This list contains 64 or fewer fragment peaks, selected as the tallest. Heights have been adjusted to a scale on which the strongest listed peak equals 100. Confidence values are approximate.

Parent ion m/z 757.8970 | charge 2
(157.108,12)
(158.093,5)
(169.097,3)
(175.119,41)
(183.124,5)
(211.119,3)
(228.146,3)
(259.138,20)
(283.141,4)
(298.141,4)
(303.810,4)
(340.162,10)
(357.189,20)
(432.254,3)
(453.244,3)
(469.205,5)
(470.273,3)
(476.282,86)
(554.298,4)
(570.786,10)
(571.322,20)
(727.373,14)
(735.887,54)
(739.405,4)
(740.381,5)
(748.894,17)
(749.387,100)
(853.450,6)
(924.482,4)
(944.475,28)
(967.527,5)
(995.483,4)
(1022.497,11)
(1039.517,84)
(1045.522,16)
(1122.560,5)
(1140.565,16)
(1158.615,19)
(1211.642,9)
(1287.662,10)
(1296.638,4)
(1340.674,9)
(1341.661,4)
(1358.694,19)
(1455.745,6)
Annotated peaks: 175.119 -> y(1) +R | 476.282 -> y(4) +TVT | 944.475 -> y(9) | 1045.522 -> y(10) +T | 1158.615 -> y(11) +I | 1287.662 -> y(12) +E | 1358.694 -> y(13) +A | 228.146 -> b(2) +RA | 357.189 -> b(3) +E | 470.273 -> b(4) +I | 571.322 -> b(5) +T | 739.405 -> b(7) +PA | 853.450 -> b(8) +N | 924.482 -> b(9) +A | 1039.517 -> b(10) +D | 1140.565 -> b(11) +T | 570.786 -> b(11)++ | 1340.674 -> b(13) +VT | 157.108 -> y(1)-H2O | 158.093 -> y(1)-NH3 | 259.138 -> y(2)-NH3 | 1341.661 -> y(13)-NH3 | 211.119 -> b(2)-NH3 | 340.162 -> b(3)-NH3 | 453.244 -> b(4)-NH3 | 554.298 -> b(5)-NH3 | 1022.497 -> b(10)-NH3 | 1122.560 -> b(11)-H2O | 748.894 -> p-H2O++ | 749.387 -> p-NH3++ | 169.097 -> int PA | 283.141 -> int PAN | 469.205 -> int PANAD
Peptide call: RAEITPANADTVTR
Certainty: 0.90
PTMs: none; Formula: C62H107N21O23; Mass error: -3.6 ppm; Explained intensity: 84%; Protein: 2,3,4,5-tetrahydropyridine-2,6-dicarboxylate N-succinyltransferase (dapD, Q8X8Y7); Order not shown by the fragments: P6-A7, V12-T13

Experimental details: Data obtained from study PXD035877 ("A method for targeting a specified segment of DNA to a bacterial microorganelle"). Derived from Escherichia coli. Strep-Tactin XT affinity-purified microcompartments separated by SDS-PAGE; ~5 mm gel bands reduced, alkylated, trypsin digested; nano C18 LC with NanoMate electrospray, Bruker solariX XR FT-ICR, HCD MS/MS, Sequest HT search. Enzymatic digestion was performed using trypsin. Fragmentation mode: HCD.